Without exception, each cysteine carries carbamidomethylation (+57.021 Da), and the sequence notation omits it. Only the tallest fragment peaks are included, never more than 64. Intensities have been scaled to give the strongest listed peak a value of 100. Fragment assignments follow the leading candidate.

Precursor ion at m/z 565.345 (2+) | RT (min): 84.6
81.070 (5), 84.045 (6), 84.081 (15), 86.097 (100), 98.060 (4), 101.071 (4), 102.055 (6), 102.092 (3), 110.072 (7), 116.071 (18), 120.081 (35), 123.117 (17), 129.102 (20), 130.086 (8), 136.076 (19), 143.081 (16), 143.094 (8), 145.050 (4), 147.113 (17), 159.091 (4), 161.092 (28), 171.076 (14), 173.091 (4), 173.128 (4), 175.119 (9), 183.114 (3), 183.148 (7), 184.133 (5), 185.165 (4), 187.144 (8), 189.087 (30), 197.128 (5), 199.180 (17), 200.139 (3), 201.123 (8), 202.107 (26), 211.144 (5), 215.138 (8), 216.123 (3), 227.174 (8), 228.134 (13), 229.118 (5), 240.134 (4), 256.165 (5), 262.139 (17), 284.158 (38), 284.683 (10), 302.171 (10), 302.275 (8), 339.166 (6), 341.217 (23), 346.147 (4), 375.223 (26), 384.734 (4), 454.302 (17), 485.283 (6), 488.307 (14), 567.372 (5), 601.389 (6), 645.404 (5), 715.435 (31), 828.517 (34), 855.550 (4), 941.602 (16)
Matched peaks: 86.097 Imm-L/I, 284.158 b3-H2O, 828.517 y7, 715.435 y6, 189.087 b2, 161.092 a2, 375.223 y3, 341.217 internal LLN, 129.102 y1-H2O, 147.113 y1, 199.180 internal LL-CO, 454.302 internal LLNL, 262.139 y2, 941.602 y8, 84.081 Imm-K-NH3, 171.076 b2-H2O, 488.307 y4, 228.134 internal LN, 302.171 b3, 227.174 internal LL, 215.138 internal TL, 201.123 internal LD-CO, 187.144 internal TL-CO, 130.086 y1-NH3, 601.389 y5, 197.128 internal TL-H2O, 229.118 internal LD, 200.139 internal LN-CO
Hits:
- STLLNLILDK, probability 99%
Mods: none; Intensity explained: 65%; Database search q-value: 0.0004; Source protein: ABC transporter domain-containing protein (Esi_0090_0064, D8LTY8); Position in protein: 518-527; Organism: Ectocarpus siliculosus

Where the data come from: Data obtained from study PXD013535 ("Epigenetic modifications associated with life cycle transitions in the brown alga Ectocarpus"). Sample organism: Ectocarpus siliculosus. Digestion was done with trypsin. Which instrument and fragmentation? Q Exactive HF-X and HCD.